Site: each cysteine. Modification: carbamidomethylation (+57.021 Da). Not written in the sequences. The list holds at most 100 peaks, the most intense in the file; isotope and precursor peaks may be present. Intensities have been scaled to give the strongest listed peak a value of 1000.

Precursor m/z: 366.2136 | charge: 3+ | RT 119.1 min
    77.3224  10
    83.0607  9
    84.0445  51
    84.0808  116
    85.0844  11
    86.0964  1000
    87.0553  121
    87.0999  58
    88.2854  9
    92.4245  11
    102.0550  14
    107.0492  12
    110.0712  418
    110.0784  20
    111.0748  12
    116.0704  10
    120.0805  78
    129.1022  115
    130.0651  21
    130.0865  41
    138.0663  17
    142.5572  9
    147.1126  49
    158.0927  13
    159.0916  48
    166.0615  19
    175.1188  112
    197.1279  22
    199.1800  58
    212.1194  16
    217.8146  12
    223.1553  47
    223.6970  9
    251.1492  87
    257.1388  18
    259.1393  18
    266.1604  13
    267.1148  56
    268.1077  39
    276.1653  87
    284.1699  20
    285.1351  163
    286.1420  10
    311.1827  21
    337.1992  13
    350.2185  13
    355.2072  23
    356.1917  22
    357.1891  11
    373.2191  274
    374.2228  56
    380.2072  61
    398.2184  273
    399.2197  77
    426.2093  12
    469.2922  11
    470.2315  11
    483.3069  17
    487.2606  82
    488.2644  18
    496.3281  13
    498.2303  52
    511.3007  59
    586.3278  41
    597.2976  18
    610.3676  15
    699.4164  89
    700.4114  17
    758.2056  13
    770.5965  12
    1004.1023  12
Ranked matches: {"LFHLVNPTR": "near certain"}
Mods: none
Calculated monoisotopic mass: 1095.6189 Da
Share of listed intensity explained: 76%
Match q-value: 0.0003
Assignments:
imm L/I: 86.0964
imm H: 110.0712
y3: 373.2191
b3: 398.2184
int(FH): 285.1351
imm N: 87.0553
y1: 175.1188
y6: 699.4164
int(HL): 251.1492
y2: 276.1653
y4: 487.2606
imm F: 120.0805
b3+i: 399.2197
b3-H2O: 380.2072
b4: 511.3007
imm L/I+i: 87.0999
y3+i: 374.2228
int(HL-CO): 223.1553
y5: 586.3278
y3-H2O: 355.2072
y3-NH3: 356.1917
y4+i: 488.2644
int(FH-CO): 257.1388
y2-NH3: 259.1393
a4: 483.3069
b5: 610.3676
int(HLV): 350.2185
y1-NH3: 158.0927
imm H+i: 111.0748
y4-NH3: 470.2315

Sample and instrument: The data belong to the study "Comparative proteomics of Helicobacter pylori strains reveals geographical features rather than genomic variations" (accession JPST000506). Sample conditions: organism: Helicobacter pylori. Proteins were proteolysed with trypsin.